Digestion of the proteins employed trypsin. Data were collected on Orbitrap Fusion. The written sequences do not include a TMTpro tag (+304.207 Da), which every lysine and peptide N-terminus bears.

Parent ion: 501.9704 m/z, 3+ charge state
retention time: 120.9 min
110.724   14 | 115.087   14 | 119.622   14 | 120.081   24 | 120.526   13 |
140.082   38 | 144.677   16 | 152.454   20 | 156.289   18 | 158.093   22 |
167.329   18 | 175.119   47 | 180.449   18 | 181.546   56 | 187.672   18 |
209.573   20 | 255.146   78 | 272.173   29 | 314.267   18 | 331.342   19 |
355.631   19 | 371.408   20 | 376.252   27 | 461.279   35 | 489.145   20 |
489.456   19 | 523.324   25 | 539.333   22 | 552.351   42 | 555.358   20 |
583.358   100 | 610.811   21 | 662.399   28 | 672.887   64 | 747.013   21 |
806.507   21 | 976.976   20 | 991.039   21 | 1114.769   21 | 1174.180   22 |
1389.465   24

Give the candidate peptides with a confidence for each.
AFRLEPLTPR
P(correct): 0.99

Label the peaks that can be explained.
583.358 = y5; 255.146 = y2-NH3; 175.119 = y1; 461.279 = b5(2+); 272.173 = y2; 662.399 = b3-NH3; 376.252 = b1; 523.324 = b2; 120.081 = Imm-F; 158.093 = y1-NH3

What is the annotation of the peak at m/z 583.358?
The ion y5 accounts for m/z 583.358: the last 5 residues (PLTPR), charge 1+.